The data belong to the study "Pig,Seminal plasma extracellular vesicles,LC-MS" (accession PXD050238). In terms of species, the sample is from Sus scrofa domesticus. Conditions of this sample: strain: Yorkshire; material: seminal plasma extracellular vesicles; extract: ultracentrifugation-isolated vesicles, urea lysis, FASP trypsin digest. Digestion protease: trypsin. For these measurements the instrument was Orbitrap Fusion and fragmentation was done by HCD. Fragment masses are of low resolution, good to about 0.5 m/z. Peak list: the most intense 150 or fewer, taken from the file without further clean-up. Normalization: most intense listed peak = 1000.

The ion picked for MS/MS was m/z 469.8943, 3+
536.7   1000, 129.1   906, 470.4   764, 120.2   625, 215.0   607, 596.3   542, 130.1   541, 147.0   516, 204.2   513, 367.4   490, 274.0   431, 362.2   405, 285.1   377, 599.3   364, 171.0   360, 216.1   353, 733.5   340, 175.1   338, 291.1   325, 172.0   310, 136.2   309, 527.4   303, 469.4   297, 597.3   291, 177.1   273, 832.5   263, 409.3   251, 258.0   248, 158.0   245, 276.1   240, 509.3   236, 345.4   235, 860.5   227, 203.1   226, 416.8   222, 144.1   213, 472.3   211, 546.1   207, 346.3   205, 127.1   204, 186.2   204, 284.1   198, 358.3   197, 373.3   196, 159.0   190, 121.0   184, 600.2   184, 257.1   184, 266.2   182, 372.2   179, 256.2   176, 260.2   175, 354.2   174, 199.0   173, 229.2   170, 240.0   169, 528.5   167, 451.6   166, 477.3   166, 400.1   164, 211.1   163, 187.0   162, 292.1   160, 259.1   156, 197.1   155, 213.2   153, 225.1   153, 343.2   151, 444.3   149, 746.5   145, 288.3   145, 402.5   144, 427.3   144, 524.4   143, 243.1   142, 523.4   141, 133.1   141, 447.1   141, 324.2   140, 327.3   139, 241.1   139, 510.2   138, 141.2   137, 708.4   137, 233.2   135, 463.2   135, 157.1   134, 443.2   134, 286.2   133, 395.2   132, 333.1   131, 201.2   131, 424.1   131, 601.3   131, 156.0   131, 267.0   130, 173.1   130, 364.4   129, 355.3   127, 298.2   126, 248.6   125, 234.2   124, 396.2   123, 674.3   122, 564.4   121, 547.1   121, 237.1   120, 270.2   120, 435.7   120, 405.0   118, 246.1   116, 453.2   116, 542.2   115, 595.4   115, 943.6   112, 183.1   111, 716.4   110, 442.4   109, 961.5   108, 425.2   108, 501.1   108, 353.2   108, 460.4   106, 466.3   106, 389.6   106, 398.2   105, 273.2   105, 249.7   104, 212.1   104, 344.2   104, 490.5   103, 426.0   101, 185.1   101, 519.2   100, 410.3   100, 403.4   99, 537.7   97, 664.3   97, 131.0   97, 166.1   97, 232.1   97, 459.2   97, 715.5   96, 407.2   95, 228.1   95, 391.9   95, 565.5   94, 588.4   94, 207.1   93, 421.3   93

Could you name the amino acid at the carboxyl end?
Lysine, i.e. K.

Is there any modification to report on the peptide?
None to report.

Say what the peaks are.
147.0: y1, 204.2: y2, 291.1: y3, 362.2: y4, 509.3: y5, 596.3: y6, 367.4: y7++, 832.5: y8, 416.8: y8++, 961.5: y9, 447.1: b4, 129.1: y1-H2O, 120.2: immonium F

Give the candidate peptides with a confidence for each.
NGFQEVHSFASGK
Certainty: 0.99

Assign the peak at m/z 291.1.
The peak at m/z 291.1 is assigned to y3, which represents the last 3 residues (SGK), charge 1+.

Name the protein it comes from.
Cation-transporting ATPase (ATP13A5, A0A4X1UAN8), residues 541 to 553; number of other genes with the same peptide: 24.